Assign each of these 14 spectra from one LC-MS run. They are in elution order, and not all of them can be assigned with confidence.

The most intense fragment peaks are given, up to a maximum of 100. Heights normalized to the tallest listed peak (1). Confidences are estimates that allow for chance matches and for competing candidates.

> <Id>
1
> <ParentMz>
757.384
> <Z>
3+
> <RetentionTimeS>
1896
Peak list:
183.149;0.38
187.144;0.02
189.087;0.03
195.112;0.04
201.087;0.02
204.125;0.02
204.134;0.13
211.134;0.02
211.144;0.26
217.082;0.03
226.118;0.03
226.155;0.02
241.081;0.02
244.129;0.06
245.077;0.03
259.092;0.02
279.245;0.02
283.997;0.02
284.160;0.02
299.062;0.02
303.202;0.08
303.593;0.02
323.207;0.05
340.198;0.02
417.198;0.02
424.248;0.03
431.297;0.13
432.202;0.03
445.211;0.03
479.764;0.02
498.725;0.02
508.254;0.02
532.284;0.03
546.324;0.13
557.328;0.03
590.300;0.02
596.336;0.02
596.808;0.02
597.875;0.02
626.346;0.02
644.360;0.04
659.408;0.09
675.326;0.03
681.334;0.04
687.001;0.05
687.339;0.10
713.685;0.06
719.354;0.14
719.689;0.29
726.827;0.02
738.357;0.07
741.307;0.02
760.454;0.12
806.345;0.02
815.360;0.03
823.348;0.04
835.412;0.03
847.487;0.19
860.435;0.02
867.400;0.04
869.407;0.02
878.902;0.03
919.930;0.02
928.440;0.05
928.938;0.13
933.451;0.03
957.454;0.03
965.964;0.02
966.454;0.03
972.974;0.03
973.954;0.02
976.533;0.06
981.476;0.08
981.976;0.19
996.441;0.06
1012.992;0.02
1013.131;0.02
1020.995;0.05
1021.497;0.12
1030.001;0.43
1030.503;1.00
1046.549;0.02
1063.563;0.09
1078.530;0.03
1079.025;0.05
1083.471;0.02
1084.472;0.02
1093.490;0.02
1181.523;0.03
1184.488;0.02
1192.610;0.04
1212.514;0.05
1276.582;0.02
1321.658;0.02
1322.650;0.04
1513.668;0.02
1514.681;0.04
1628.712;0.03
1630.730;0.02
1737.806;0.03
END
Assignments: y2 +GK 204.134; y3 +V 303.202; y4 +K 431.297; y5 +D 546.324; y6 +I 659.408; y7 +T 760.454; y8 +S 847.487; y8^2+ 424.248; y9 +E 976.533; y10 +S 1063.563; y10^2+ 532.284; y11 +E 1192.610; y11^2+ 596.808; y12 +E 1321.658; y17^2+ 981.476; y18^2+ +P 1030.001; y18^3+ 687.001; y19^2+ +P 1078.530; y19^3+ 719.354; b2 +LP 211.144; b16^2+ 919.930; y9-H2O^2+ 479.764; y18-H2O^2+ 1020.995; y18-NH3^2+ 1021.497; b11-NH3 1276.582; a2 183.149; internal-ST 189.087; internal-PP 195.112; internal-ES 217.082; internal-PK 226.155; internal-EE-H2O 241.081; internal-DK 244.129; internal-DE 245.077; internal-EE 259.092; internal-PPK 323.207; internal-PKN 340.198; internal-STID 417.198; internal-PPKNWD 738.357; y18^3+ M+1 687.339; y19^3+ M+1 719.689; y17^2+ M+1 981.976; y18^2+ M+1 1030.503; y19^2+ M+1 1079.025; y12 M+1 1322.650
Likeliest peptide: LPPPKNWDEESESTIDKVGK picked at isotope +1
Probability: 95%
Calculated monoisotopic mass: 2268.1274 Da | Protein: Oxidoreductase-like protein (CTHT_0050220, G0SBG8) | Observed mass: 2269.130 Da (M+1 peak)

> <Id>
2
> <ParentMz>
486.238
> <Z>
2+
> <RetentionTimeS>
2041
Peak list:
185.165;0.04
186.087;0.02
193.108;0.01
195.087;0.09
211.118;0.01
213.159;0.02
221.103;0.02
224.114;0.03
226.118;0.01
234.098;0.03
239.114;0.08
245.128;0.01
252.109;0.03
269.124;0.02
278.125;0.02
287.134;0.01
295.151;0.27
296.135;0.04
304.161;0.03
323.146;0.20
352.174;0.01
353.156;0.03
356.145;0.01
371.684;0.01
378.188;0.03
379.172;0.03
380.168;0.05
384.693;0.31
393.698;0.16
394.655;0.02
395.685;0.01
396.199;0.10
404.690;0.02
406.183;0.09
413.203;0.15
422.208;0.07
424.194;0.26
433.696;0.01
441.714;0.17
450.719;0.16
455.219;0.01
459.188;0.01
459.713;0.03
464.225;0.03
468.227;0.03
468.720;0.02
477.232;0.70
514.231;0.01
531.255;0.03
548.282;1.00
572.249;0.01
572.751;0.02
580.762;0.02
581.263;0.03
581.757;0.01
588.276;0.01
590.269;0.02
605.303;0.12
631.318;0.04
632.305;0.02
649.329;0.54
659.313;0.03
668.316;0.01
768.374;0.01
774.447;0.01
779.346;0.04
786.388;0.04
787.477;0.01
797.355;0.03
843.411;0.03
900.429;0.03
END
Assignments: y2 +ER 304.161; y4 +PF 548.282; y5 +T 649.329; y6 +H 786.388; y6^2+ 393.698; y7 +G 843.411; y7^2+ 422.208; y8 +G 900.429; y8^2+ 450.719; b3 +AGG 186.087; b4 +H 323.146; b5 +T 424.194; b7 +PF 668.316; b8 +E 797.355; y2-NH3 287.134; y4-NH3 531.255; y5-H2O 631.318; y5-NH3 632.305; y6-H2O 768.374; y6-H2O^2+ 384.693; y7-H2O^2+ 413.203; y8-H2O^2+ 441.714; b5-H2O 406.183; b8-H2O 779.346; a4 295.151; a5 396.199; prec-H2O^2+ 477.232; internal-GH 195.087; internal-HT-CO 211.118; internal-HT-H2O 221.103; internal-HT 239.114; internal-PF 245.128; internal-GGH 252.109; internal-GHT-H2O 278.125; internal-GHT 296.135; internal-GGHT 353.156
Likeliest peptide: AGGHTPFER
Probability: 99%
Calculated monoisotopic mass: 970.4621 Da | Protein: Putative UPF0619 GPI-anchored membrane protein (CTHT_0072360, G0SFW3) | Observed mass: 970.461 Da

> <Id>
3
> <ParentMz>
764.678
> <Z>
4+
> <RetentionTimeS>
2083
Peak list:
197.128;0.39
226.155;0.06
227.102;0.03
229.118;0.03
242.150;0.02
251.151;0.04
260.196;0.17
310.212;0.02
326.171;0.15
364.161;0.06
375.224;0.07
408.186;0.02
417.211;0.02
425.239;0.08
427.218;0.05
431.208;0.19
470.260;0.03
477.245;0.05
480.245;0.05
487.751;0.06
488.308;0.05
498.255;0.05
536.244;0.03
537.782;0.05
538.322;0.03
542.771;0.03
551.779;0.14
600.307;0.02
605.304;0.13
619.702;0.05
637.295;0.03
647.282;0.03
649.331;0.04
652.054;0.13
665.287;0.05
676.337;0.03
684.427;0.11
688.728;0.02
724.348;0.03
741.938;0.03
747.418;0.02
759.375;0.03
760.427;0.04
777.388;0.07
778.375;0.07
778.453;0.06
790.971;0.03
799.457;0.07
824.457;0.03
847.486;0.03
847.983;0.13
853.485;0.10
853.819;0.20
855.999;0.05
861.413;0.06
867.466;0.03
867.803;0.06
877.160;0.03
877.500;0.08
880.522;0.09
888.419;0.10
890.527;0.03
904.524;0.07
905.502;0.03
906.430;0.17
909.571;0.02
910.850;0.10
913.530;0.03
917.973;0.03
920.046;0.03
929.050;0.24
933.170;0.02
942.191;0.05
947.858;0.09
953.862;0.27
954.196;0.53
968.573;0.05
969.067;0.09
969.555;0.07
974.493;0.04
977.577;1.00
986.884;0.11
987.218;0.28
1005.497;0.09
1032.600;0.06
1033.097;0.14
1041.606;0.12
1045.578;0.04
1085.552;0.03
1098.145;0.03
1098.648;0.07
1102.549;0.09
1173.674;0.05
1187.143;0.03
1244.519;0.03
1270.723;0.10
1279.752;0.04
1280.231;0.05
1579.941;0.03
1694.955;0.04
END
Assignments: y2 +LK 260.196; y3 +D 375.224; y4 +I 488.308; y6 +PV 684.427; y8 +PK 909.571; y12 1279.752; y16^2+ 880.522; y17^2+ +P 929.050; y17^3+ 619.702; y18^2+ +P 977.577; y18^3+ 652.054; y19^2+ +Q 1041.606; y20^2+ +L 1098.145; y23^3+ +PEH 853.485; y24^3+ +A 877.160; y25^3+ +T 910.850; y26^3+ +E 953.862; y27^3+ +V 986.884; b2 +PV 197.128; b3 +E 326.171; b4 +T 427.218; b5 +A 498.255; b7 +PE 724.348; b8 +H 861.413; b8^2+ 431.208; b9 +L 974.493; b9^2+ 487.751; b10 +Q 1102.549; b10^2+ 551.779; b11^2+ +P 600.307; y17-H2O^2+ 920.046; y18-H2O^2+ 968.573; y18-NH3^2+ 969.067; y19-H2O^2+ 1032.600; y19-NH3^2+ 1033.097; y23-H2O^2+ 1270.723; b5-H2O 480.245; b10-H2O^2+ 542.771; a5 470.260; prec-NH3^4+ 760.427; internal-PK 226.155; internal-PE 227.102; internal-VE 229.118; internal-LQ 242.150; internal-HL 251.151; internal-PVI 310.212; internal-PEH 364.161; internal-PVID 425.239; internal-PEHL 477.245; internal-PVIDL 538.322; internal-PEHLQ 605.304; y23^3+ M+1 853.819; y24^3+ M+1 877.500; y26^3+ M+1 954.196; y27^3+ M+1 987.218; y20^2+ M+1 1098.648
Likeliest peptide: PVETAPEHLQPPPVQRPTTAPKPVIDLK
Probability: 99%
Calculated monoisotopic mass: 3054.6866 Da | Protein: serine--tRNA ligase (CTHT_0007410, G0RYP4) | Observed mass: 3054.683 Da

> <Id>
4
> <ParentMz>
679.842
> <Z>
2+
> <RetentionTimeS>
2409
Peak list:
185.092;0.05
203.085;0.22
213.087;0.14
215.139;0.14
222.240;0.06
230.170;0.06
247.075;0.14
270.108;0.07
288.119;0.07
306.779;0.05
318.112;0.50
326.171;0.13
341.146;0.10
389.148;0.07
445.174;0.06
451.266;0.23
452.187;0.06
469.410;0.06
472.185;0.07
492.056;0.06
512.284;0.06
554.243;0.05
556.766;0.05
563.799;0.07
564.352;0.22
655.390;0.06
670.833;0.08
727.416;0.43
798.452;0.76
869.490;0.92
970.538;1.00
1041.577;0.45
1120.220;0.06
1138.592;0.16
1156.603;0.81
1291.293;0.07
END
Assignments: y3 +YIR 451.266; y4 +I 564.352; y5 +Y 727.416; y6 +A 798.452; y7 +A 869.490; y8 +T 970.538; y9 +A 1041.577; y10 +N[Deamidated] 1156.603; b2 +AM 203.085; b3 +N[Deamidated] 318.112; b4 +A 389.148; y9-H2O^2+ 512.284; y10-H2O 1138.592; b5-H2O 472.185; prec-H2O^2+ 670.833; internal-MN[Deamidated] 247.075; internal-N[Deamidated]AT-H2O 270.108; internal-N[Deamidated]AT 288.119
Likeliest peptide: AMN[Deamidated]ATAAYIYIR
Probability: 99%
Calculated monoisotopic mass: 1357.6700 Da | Protein: NADH dehydrogenase [ubiquinone] flavoprotein 1, mitochondrial (CTHT_0040970, G0SA46) | Observed mass: 1357.669 Da

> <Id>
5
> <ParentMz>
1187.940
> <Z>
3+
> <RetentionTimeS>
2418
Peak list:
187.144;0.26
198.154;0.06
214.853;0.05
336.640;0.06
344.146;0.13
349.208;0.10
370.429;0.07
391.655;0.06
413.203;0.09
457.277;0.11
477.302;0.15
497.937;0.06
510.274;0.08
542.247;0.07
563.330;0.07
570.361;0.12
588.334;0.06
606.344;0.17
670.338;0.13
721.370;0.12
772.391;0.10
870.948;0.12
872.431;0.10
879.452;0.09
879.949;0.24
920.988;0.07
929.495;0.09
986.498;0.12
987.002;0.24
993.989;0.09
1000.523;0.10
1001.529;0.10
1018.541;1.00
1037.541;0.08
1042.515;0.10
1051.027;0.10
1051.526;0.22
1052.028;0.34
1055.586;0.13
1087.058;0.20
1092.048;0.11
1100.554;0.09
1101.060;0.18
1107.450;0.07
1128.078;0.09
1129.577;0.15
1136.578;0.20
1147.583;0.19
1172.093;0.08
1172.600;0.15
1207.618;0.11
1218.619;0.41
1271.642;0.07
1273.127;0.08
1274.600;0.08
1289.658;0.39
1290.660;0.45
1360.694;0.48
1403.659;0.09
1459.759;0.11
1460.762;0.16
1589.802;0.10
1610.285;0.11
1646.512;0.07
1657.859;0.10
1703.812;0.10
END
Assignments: y3 +TTK 349.208; y4 +K 477.302; y5 +E 606.344; y6 +D 721.370; y9 +PSI 1018.541; y10 +E 1147.583; y11 +A 1218.619; y12 +A 1289.658; y13 +A 1360.694; y14 +V 1459.759; b4 457.277; b5 +I 570.361; b9 1055.586; b13^2+ 772.391; b15^2+ +LT 879.452; b17^2+ +VD 986.498; b18^2+ +E 1051.027; b19^2+ +V 1100.554; b23^2+ 1271.642; y5-H2O 588.334; y9-H2O 1000.523; y10-H2O 1129.577; b15-NH3^2+ 870.948; b18-NH3^2+ 1042.515; b19-NH3^2+ 1092.048; a2 187.144; internal-VDE 344.146; internal-PSID 413.203; internal-PSIDE 542.247; internal-PSIDEK 670.338; b15^2+ M+1 879.949; b17^2+ M+1 987.002; y9-H2O M+1 1001.529; b18^2+ M+1 1051.526; b18^2+ M+2 1052.028; b19^2+ M+1 1101.060; y12 M+1 1290.660; y14 M+1 1460.762
Likeliest peptide: TLKNIEEARPFEDLTVDEVAAAEPSIDEKTTK picked at isotope +2
Probability: 99%
Calculated monoisotopic mass: 3558.7941 Da | Protein: ATP synthase subunit d, mitochondrial (CTHT_0014470, G0S1Q8) | Observed mass: 3560.798 Da (M+2 peak)

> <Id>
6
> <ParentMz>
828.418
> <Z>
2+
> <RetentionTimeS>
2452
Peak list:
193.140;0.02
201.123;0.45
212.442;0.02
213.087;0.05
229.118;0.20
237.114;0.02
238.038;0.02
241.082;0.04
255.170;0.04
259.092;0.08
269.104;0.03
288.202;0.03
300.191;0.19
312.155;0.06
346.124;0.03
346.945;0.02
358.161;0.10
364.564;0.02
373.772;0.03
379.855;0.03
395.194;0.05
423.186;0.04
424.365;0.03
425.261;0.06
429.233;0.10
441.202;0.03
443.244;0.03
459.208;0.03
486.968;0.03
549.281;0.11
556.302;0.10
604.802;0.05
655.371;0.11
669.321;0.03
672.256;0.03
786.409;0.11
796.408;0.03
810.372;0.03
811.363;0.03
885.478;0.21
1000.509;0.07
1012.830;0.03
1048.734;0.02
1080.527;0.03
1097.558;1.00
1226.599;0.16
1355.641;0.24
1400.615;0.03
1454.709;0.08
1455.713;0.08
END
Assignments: y2 +LR 288.202; y3 +H 425.261; y4 +M 556.302; y5 +V 655.371; y6 +M 786.409; y7 +V 885.478; y7^2+ 443.244; y8 +D 1000.509; y9 +P 1097.558; y9^2+ 549.281; y10 +E 1226.599; y11 +E 1355.641; y12 +V 1454.709; b2 +SI 201.123; b3 +V 300.191; b4 +E 429.233; y9-NH3 1080.527; y10-H2O^2+ 604.802; y11-H2O^2+ 669.321; internal-PD 213.087; internal-VE 229.118; internal-EE-H2O 241.082; internal-EE 259.092; internal-MH 269.104; internal-PDV 312.155; internal-VEE 358.161; y12 M+1 1455.713
Likeliest peptide: SIVEEPDVMVMHLR picked at isotope +1
Probability: 99%
Calculated monoisotopic mass: 1653.8218 Da | Protein: Dihydrolipoamide acetyltransferase component of pyruvate dehydrogenase complex (CTHT_0009610, G0S0D3) | Observed mass: 1654.821 Da (M+1 peak)

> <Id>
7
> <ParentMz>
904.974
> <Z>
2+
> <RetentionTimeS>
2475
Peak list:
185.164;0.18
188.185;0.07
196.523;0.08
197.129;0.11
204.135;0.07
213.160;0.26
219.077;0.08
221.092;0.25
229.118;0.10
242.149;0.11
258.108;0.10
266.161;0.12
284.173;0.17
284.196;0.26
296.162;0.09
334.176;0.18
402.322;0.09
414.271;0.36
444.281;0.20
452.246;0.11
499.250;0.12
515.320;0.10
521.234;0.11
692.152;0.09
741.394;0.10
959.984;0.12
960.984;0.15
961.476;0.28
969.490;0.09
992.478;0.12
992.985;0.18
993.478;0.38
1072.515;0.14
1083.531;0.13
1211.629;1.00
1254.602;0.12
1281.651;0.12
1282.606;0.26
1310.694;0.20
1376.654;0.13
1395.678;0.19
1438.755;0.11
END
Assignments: y2 +GK 204.135; y4 +PL 414.271; y11 1211.629; y12 +V 1310.694; y13 +Q 1438.755; b3 +AAV 242.149; b5 +EQ 499.250; b13 1395.678
Likeliest peptide: AAVEQVPTTAYELPLGK with a sodium ion in place of a proton (+21.982 Da); the site is not settled
Probability: 40%
Other possibilities: something unlisted [60%]
Observed mass: 1807.933 Da

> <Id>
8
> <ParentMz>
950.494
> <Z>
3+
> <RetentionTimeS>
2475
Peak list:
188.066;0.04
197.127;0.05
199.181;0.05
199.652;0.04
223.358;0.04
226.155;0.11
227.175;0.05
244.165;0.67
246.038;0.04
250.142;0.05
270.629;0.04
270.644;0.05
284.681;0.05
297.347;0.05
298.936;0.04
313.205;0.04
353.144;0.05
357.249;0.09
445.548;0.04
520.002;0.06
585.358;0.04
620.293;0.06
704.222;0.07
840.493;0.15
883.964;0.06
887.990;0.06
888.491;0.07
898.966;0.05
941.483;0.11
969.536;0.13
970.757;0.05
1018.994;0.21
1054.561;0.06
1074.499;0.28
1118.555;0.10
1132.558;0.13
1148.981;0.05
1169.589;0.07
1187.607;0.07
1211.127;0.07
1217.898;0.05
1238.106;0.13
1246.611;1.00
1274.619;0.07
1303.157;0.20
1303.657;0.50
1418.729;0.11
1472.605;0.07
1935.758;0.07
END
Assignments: y2 +PK 244.165; y3 +L 357.249; y5 +ID 585.358; y16^2+ 887.990; b4 620.293; b8 1074.499; b10 +LS 1274.619; b17^2+ 1018.994; b19^2+ +NI 1132.558; b21^2+ +ID 1246.611; b22^2+ +L 1303.157; y2-H2O 226.155; b21-NH3^2+ 1238.106; internal-II-CO 199.181; internal-II 227.175; y16^2+ M+1 888.491; b22^2+ M+1 1303.657
Likeliest peptide: YWNRPIEDLSPAPREPDNIIDLPK picked at isotope +1
Probability: 90%
Calculated monoisotopic mass: 2847.4555 Da | Protein: Dynamin-like GTPase MGM1, mitochondrial (MGM1, G0SGC7) | Observed mass: 2848.460 Da (M+1 peak)

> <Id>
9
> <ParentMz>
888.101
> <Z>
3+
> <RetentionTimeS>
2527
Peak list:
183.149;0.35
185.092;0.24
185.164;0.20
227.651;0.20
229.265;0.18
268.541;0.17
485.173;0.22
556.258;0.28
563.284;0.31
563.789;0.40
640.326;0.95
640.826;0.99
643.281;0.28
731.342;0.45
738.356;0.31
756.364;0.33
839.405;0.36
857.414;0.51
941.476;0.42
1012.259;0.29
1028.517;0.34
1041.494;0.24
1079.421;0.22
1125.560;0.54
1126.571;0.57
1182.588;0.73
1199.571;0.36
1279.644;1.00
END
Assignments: y8 941.476; y9 +S 1028.517; y10 +P 1125.560; y10^2+ 563.284; y11 +G 1182.588; y12 +P 1279.644; y12^2+ 640.326; b2 +SP 185.092; b5 +FSH 556.258; b6 +S 643.281; b7 +I 756.364; b8 +T 857.414; b10 +PS 1041.494; b12 +TG 1199.571; b7-H2O 738.356; b8-H2O 839.405; y10^2+ M+1 563.789; y12^2+ M+1 640.826; y10 M+1 1126.571
Likeliest peptide: SPFSHSITPSTGPSPGPSGTFNSLFR
Probability: 90%
Calculated monoisotopic mass: 2661.2823 Da | Protein: Putative heat shock protein (CTHT_0042100, G0SAF6) | Observed mass: 2661.281 Da

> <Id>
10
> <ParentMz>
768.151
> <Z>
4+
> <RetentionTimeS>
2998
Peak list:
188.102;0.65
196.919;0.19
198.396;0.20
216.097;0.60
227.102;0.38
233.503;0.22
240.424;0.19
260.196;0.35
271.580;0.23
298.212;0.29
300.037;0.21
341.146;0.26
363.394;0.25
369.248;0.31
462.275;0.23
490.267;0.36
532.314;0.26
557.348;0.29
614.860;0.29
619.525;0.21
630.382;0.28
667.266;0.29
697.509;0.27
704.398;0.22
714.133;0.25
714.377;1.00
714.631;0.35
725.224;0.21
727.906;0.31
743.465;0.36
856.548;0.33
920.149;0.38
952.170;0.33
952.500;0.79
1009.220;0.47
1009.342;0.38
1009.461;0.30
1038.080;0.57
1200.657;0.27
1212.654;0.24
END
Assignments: y2 +LK 260.196; y5 +EQI 630.382; y6 +I 743.465; y7 +I 856.548; y9^2+ +EK 557.348; y10^2+ +N[Deamidated] 614.860; y12^2+ +PE 727.906; y17^2+ 1038.080; y20^2+ +PDI 1200.657; y24^3+ 952.170; y24^4+ 714.377; b2 +NT 216.097; a2 188.102; internal-PEN 341.146; internal-PENNPD 667.266; y24^4+ M+1 714.631; y24^3+ M+1 952.500
Likeliest peptide: NTPENNPDIPFKFTPEN[Deamidated]EKIIEQILK
Probability: 90%
Calculated monoisotopic mass: 3068.5706 Da | Protein: Uncharacterized protein (CTHT_0052320, G0SDM6) | Observed mass: 3068.575 Da

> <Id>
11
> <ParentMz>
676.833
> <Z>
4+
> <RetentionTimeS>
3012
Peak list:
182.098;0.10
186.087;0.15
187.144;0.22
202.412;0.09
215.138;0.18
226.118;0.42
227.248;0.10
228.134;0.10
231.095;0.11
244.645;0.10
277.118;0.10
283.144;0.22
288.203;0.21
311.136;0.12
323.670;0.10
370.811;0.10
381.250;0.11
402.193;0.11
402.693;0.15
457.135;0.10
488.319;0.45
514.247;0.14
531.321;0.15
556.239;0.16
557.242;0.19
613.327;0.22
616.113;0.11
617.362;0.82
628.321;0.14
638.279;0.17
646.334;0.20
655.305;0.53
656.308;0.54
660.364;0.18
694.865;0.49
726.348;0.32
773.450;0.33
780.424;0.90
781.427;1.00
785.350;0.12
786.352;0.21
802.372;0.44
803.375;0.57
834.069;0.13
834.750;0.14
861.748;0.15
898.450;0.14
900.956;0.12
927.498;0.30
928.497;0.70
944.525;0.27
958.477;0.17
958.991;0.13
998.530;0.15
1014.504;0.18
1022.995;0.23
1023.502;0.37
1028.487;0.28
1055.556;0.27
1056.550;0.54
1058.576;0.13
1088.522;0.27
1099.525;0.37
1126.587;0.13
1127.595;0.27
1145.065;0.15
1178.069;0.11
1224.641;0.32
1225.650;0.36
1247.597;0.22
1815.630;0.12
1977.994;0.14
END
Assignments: y4 531.321; y5 +E 660.364; y6 +L 773.450; y9 +EGV 1058.576; y15^2+ 900.956; y16^2+ +D 958.477; y17^2+ +E 1022.995; y18^2+ +M 1088.522; y19^2+ +L 1145.065; b2 +NA 186.087; y17-NH3^2+ 1014.504; y17^2+ M+1 1023.502
Likeliest peptide: NAQTLMEDEARAWEEGVLEDLKR picked at isotope +1
Probability: 90%
Calculated monoisotopic mass: 2702.2970 Da | Protein: Sorting nexin MVP1 (CTHT_0072190, G0SFU7) | Observed mass: 2703.303 Da (M+1 peak)

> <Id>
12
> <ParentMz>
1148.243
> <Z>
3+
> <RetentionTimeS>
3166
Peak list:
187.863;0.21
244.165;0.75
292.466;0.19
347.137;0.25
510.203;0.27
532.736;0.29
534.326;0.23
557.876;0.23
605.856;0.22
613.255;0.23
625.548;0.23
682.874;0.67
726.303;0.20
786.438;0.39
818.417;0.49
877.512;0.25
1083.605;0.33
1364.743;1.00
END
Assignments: y2 +PK 244.165; y8 786.438; y11 +PSL 1083.605; y14 +PPS 1364.743; y14^2+ 682.874; b3 +NTM 347.137; b4 +Y 510.203
Likeliest peptide: NTMYMPVAPIADITAENPFPPSPSLPASTSVPK picked at isotope +2
Probability: 60%
Other possibilities: something unlisted [40%]
Observed mass: 3441.707 Da (M+2 peak)

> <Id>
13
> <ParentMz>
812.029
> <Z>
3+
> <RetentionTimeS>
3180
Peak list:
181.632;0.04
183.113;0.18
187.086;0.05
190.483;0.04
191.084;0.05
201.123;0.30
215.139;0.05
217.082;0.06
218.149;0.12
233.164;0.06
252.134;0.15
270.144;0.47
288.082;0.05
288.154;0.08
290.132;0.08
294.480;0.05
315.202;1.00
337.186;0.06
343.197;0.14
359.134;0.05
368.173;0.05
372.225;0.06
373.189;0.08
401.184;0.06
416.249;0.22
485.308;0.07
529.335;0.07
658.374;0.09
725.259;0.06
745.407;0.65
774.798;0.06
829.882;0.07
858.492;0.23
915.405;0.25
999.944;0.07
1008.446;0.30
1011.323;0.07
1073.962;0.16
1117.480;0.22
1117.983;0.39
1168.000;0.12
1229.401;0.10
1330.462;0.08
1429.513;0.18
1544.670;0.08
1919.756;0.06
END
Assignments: y2 +AK 218.149; y3 +P 315.202; y4 +T 416.249; y5 +L 529.335; y6 +E 658.374; y7 +S 745.407; y8 +L 858.492; y14 1544.670; y17^2+ +GDI 915.405; y18^2+ +W 1008.446; y19^2+ +M 1073.962; y20^2+ +S 1117.480; y21^2+ +T 1168.000; b2 +VT 201.123; b3 +S 288.154; b13 1429.513; b2-H2O 183.113; b3-H2O 270.144; b4-H2O 401.184; internal-LT 215.139; internal-SE 217.082; internal-DGD 288.082; internal-WGD 359.134; y20^2+ M+1 1117.983
Likeliest peptide: VTSMWGDIDDGDDFLSELTPAK with a sodium ion in place of a proton (+21.982 Da); the site is not settled
Probability: 90%
Protein: Protein transport protein SEC31 (CTHT_0002660, G0RZE3) | Observed mass: 2433.065 Da

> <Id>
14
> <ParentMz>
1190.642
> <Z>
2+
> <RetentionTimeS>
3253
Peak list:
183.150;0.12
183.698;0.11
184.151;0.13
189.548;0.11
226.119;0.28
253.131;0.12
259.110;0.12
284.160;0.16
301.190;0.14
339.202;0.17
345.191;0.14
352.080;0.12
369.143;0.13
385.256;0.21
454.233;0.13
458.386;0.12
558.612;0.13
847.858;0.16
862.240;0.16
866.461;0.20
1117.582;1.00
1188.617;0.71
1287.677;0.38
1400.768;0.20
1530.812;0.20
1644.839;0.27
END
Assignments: y3 +PIR 385.256; y9 1117.582; y10 +A 1188.617; y11 +V 1287.677; y12 +L 1400.768; y14 +DE 1644.839; b3 +SVP 284.160; internal-PQ 226.119; internal-LPQ 339.202
Likeliest peptide: SVPLPQIDELVAPC[Carbamidomethyl]FNTIPIR picked at isotope +1
Probability: 90%
Calculated monoisotopic mass: 2378.2668 Da | Protein: Nonribosomal peptide synthase-like protein (CTHT_0021160, G0S8B6) | Observed mass: 2379.269 Da (M+1 peak)

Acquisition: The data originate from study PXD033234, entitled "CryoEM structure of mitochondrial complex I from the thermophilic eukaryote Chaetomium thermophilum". The sample comes from Thermochaetoides thermophila. Recorded for this sample: material: purified mitochondrial complex I. The digestion used trypsin. Fragmentation by HCD; spectra measured on Orbitrap Fusion Lumos.